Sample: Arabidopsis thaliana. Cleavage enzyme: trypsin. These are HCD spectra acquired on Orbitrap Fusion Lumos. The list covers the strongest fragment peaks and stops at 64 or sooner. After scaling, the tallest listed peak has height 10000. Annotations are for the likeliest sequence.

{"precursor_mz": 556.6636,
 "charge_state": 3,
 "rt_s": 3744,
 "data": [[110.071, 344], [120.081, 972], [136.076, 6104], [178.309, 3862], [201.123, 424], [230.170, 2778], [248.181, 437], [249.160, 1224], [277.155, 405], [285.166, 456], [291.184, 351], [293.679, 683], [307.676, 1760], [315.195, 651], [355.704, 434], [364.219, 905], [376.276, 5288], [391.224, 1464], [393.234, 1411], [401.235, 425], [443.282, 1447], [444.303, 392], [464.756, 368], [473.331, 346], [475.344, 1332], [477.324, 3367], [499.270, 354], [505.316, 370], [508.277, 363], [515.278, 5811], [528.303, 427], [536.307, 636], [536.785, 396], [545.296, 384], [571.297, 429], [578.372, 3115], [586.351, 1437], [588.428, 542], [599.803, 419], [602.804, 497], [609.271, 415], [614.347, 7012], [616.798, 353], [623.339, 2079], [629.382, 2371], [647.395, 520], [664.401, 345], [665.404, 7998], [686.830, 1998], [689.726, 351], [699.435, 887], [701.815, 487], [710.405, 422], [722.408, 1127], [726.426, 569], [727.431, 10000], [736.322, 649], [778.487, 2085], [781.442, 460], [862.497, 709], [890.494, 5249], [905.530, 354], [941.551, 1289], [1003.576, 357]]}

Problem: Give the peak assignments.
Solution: 376.276: y1 +K(+229.16); 477.324: y2 +T; 578.372: y3 +T; 665.404: y4 +S; 778.487: y5 +I; 941.551: y6 +Y; 401.235: b2 +(+229.16)-GN; 515.278: b3 +N; 614.347: b4 +V; 727.431: b5 +L; 890.494: b6 +Y; 1003.576: b7 +I; 647.395: y4-18; 710.405: b5-17; 586.351: a4; 699.435: a5; 862.497: a6; 201.123: internal IS; 249.160: internal LY-28; 277.155: internal LY; 136.076: imm(Y); 230.170: cleaved tag

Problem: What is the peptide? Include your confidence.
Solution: (+229.16)-GNNVLYISTTK(+229.16)
Assignment confidence: high, 99%
Competing matches: -

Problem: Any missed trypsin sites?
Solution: No missed cleavages.